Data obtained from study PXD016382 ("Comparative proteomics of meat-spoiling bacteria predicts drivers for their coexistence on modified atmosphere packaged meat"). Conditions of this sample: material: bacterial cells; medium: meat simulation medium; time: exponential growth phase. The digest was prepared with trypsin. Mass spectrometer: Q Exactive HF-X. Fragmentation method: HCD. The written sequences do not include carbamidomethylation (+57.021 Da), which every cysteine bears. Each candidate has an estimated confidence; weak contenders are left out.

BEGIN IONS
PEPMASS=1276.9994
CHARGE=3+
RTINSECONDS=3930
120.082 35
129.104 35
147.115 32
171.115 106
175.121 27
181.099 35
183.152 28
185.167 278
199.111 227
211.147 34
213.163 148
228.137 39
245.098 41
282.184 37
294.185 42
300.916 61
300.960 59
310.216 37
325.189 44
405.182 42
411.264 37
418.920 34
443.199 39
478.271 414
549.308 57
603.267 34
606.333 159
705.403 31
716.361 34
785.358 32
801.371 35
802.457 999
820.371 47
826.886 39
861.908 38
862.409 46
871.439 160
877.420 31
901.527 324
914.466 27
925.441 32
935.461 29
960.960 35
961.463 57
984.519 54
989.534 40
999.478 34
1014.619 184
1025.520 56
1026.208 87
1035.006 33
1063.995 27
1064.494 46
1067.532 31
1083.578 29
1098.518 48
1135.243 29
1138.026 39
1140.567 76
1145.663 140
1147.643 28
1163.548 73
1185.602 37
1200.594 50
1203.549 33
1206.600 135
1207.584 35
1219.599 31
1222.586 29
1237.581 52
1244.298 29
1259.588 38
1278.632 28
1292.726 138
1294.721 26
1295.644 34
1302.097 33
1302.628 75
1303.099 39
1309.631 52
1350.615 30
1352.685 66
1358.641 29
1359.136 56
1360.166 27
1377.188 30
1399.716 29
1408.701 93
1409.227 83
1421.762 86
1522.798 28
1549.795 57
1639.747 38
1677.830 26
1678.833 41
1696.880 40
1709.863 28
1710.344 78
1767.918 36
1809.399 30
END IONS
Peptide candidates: {"VLPTPM[+15.9949]MNIINGGSHSDAPIAFQEFMIVPVGAPSFK": "uncertain", "VLPTPMM[+15.9949]NIINGGSHSDAPIAFQEFMIVPVGAPSFK": "uncertain"}
Source protein: Enolase (eno, A0AAW9JYH5); Protein's organism: Carnobacterium maltaromaticum; Neutral mass: 3827.976 Da
Annotated peaks, taking the likeliest candidate: 802.457 y8; 478.271 y4; 901.527 y9; 185.167 a2; 199.111 internal PT; 1014.619 y10; 606.333 y6; 213.163 b2; 1145.663 y11; 1292.726 y12; 171.115 internal PT-28; 1408.701 y27^2; 1421.762 y13; 1140.567 b22^2; 549.308 y5; 1549.795 y14; 325.189 internal PVGA; 294.185 y2; 405.182 internal FQE; 245.098 internal PM[+15.9949]; 1696.880 y15; 989.534 y18^2; 228.137 internal NI; 443.199 internal PTPM[+15.9949]; 282.184 internal API; 310.216 b3; 411.264 b4; 1185.602 y22-18^2; 1767.918 y16; 129.104 y1-18; 181.099 internal PT-18; 120.082 immonium F; 603.267 internal PM[+15.9949]MNI; 211.147 internal LP; 147.115 y1; 705.403 y7; 1399.716 y27-18^2; 1709.863 y32^2; 183.152 internal LP-28